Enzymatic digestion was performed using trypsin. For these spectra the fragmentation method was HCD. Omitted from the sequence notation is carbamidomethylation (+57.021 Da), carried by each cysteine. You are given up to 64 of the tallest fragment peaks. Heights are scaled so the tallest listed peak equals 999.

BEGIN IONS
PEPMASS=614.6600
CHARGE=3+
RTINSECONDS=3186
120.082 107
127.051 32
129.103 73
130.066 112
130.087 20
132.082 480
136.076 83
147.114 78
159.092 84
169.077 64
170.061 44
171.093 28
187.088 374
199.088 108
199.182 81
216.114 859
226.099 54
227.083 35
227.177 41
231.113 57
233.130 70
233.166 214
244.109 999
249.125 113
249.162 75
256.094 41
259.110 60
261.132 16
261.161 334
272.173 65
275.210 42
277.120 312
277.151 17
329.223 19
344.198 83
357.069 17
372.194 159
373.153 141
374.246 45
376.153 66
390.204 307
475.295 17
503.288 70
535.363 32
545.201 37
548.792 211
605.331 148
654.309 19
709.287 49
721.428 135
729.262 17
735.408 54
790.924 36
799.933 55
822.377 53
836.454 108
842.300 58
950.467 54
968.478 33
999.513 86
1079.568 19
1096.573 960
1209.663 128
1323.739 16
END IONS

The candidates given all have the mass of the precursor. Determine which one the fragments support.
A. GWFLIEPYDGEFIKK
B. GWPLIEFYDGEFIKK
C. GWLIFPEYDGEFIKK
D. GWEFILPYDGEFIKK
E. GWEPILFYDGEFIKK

D fits best. Series b and y, matched ions: 10 for A, 8 for B, 8 for C, 14 for D and 10 for E.

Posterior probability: 98%
Peak labels:
  147.114 y1 +K
  275.210 y2 +K
  535.363 y4 +FI
  721.428 y6 +GE
  836.454 y7 +D
  999.513 y8 +Y
  1096.573 y9 +P
  548.792 y9++
  1209.663 y10 +L
  605.331 y10++
  735.408 y12++ +FI
  799.933 y13++ +E
  244.109 b2 +GW
  373.153 b3 +E
  129.103 y1-H2O
  130.087 y1-NH3
  790.924 y13-H2O++
  226.099 b2-H2O
  216.114 a2
  199.182 internal-IL-CO
  227.177 internal-IL
  233.166 internal-FI-CO
  249.125 internal-EF-CO
  259.110 internal-EF-H2O
  261.161 internal-FI
  277.120 internal-EF
  372.194 internal-EFI-H2O
  374.246 internal-FIL
  376.153 internal-PYD
  390.204 internal-EFI
  503.288 internal-EFIL
  709.287 internal-PYDGEF
  120.082 F immonium
  136.076 Y immonium
  159.092 W immonium